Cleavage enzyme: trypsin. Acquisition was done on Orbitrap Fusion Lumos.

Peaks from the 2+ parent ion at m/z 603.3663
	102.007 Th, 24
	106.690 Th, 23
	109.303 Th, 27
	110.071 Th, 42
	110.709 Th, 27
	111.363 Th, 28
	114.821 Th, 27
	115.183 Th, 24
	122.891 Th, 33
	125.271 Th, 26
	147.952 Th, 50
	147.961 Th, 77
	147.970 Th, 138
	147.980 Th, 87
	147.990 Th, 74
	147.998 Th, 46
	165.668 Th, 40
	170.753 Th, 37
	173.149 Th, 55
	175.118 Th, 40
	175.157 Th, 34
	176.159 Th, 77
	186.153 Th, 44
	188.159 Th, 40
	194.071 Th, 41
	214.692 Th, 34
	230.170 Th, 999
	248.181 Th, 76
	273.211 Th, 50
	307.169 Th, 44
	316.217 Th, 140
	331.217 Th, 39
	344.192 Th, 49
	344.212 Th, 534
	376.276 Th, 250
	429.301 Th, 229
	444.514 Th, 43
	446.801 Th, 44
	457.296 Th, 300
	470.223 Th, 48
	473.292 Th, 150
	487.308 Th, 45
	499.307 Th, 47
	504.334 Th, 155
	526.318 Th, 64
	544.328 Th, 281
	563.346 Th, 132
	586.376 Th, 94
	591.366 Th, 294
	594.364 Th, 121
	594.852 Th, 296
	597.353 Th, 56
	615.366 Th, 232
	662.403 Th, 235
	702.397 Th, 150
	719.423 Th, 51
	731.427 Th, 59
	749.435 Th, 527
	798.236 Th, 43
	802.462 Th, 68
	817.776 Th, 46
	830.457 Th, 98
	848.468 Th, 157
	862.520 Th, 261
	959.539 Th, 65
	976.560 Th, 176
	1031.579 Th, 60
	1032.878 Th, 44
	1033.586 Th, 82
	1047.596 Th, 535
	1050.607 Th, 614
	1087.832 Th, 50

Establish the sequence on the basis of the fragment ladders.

The precursor at m/z 603.3663, charge 2+, has a neutral mass of 1204.718 Da.

y series, reading in from the C-terminus, initial value water plus a proton (19.018):
y1 376.276: +357.258 = K(+229.16)
y2 504.334: +128.058 = Q
y3 591.366: +87.032 = S
y4 662.403: +71.037 = A
y5 749.435: +87.032 = S
y6 862.520: +113.085 = L/I
From the last y ion to the whole peptide (MH+): 343.21 = N with the terminal +229.16

b series read N-terminus first; origin at a proton (1.007):
b1 344.212: +343.205 = N with the terminal +229.16
b2 457.296: +113.084 = L/I
b3 544.328: +87.032 = S
b4 615.366: +71.038 = A
b5 702.397: +87.031 = S
b6 830.457: +128.060 = Q
From the last b ion up to MH+ less water: 357.26 = K(+229.16)

Result: [TMT6plex]-NLSASQK[TMT6plex], 1204.718 Da (calculated). Telling L from I takes more than these masses.

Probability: 99%
Peak assignments: y1 = 376.276 | y2 = 504.334 | y3 = 591.366 | y4 = 662.403 | y5 = 749.435 | y6 = 862.520 | b1 = 344.212 | b2 = 457.296 | b3 = 544.328 | b4 = 615.366 | b5 = 702.397 | b6 = 830.457 | y2-NH3 = 487.308 | y5-H2O = 731.427 | b3-H2O = 526.318 | b4-H2O = 597.353 | a1 = 316.217 | a2 = 429.301 | a6 = 802.462 | parent-H2O^2 = 594.364 | parent-NH3^2 = 594.852 | tag ion = 230.170